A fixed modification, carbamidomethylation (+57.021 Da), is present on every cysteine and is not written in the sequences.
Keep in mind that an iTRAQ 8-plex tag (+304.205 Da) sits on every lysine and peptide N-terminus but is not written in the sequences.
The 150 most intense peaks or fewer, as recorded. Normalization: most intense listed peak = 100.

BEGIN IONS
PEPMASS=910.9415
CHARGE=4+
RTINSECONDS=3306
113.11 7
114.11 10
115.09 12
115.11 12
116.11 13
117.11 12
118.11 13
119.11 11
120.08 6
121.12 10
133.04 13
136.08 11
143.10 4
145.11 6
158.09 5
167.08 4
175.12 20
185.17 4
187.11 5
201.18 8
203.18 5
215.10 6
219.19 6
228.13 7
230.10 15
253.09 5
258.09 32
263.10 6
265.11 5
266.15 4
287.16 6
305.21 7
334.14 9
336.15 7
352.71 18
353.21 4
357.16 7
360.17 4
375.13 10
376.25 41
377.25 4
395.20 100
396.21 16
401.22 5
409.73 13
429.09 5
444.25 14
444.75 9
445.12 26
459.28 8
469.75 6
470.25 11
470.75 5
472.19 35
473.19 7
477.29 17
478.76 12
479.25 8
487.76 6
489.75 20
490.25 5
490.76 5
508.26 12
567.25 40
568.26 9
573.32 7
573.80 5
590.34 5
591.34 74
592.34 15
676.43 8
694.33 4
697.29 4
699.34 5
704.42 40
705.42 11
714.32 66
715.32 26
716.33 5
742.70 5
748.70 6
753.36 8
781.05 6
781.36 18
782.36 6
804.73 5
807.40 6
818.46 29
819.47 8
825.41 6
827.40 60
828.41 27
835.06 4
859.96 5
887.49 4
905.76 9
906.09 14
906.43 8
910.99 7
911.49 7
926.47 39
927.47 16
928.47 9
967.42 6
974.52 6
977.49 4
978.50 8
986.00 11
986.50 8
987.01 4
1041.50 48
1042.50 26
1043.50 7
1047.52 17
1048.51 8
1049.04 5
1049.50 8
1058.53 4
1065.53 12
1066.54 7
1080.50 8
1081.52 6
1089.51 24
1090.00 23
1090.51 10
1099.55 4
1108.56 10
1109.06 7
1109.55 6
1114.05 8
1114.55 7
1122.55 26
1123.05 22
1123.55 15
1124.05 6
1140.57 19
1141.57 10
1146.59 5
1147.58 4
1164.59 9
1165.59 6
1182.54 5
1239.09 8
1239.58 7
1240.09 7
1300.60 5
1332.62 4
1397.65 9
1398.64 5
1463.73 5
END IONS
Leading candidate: ATNLNCSVIADVRHDGSEPCVDVLFGDGYR (99%)
Theoretical neutral mass: 3639.7353 Da | Error: +0.4 ppm | Bond coverage: 22 of 29 | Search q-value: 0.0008 | Observed mass: 3639.737 Da
Annotation: 395.20 y3; 591.34 b3; 714.32 y6; 827.40 y7; 1041.50 y9; 376.25 b1; 704.42 b4; 567.25 y5; 926.47 y8; 472.19 internal-PCVD; 258.09 internal-PC; 818.46 b5; 828.41 y7+i; 715.32 y6+i; 1122.55 b18²⁺; 1042.50 y9+i; 1089.51 y19²⁺; 1090.00 y19²⁺+i; 1123.05 b18²⁺+i; 175.12 y1; 1140.57 y10; 1047.52 b7-H2O; 477.29 b2; 396.21 y3+i; 927.47 y8+i; 1123.55 b18²⁺+2i; 230.10 internal-PC-CO; 592.34 b3+i; 906.09 b22³⁺+i; 133.04 immonium C(cam); 118.11 reporter ion; 116.11 reporter ion; 508.26 internal-DVRH; 1065.53 b7; 117.11 reporter ion; 115.11 reporter ion; 136.08 immonium Y; 705.42 b4+i; 986.00 b15²⁺; 119.11 reporter ion; 121.12 reporter ion; 1090.51 y19²⁺+2i; 375.13 internal-CVD; 114.11 reporter ion; 1141.57 y10+i; 1164.59 b8; 568.26 y5+i; 1397.65 y12; 905.76 b22³⁺; 928.47 y8+2i; 1048.51 b7-H2O+i; 819.47 b5+i; 676.43 a4; 1239.09 y22²⁺; 1049.50 b7-H2O+2i; 459.28 b2-H2O; 1080.50 y19-H2O²⁺; 1114.05 b18-NH3²⁺; 986.50 b15²⁺+i; 978.50 b6; 906.43 b22³⁺+2i; 1239.58 y22²⁺+i; 1114.55 b18-NH3²⁺+i; 113.11 reporter ion; 1240.09 y22²⁺+2i; 1043.50 y9+2i; 473.19 internal-PCVD+i; 305.21 whole tag; 1066.54 b7+i; 357.16 internal-PCV; 228.13 internal-NL; 573.32 b3-H2O; 1165.59 b8+i; 781.05 b19³⁺; 215.10 internal-DV; 748.70 b18³⁺; 1124.05 b18²⁺+3i; 1182.54 y21²⁺; 1300.60 y11; 1463.73 b11; 187.11 internal-SV; 716.33 y6+2i; 158.09 y1-NH3; 1398.64 y12+i; 859.96 b13²⁺; 253.09 internal-HD; 1146.59 b8-H2O; 699.34 y12²⁺; 1049.04 b17-H2O²⁺; 1147.58 b8-H2O+i; 697.29 y6-NH3; 987.01 b15²⁺+2i; 977.49 b15-NH3²⁺; 377.25 b1+i

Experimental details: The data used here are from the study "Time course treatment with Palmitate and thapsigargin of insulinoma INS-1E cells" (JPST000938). Species sampled: Rattus rattus. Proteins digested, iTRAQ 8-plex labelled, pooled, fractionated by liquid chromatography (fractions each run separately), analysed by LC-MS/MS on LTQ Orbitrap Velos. Conditions of this sample: material: INS-1E insulinoma cells; strain: INS-1E. Protease: trypsin. Mass spectrometer LTQ Orbitrap Velos, fragmentation HCD.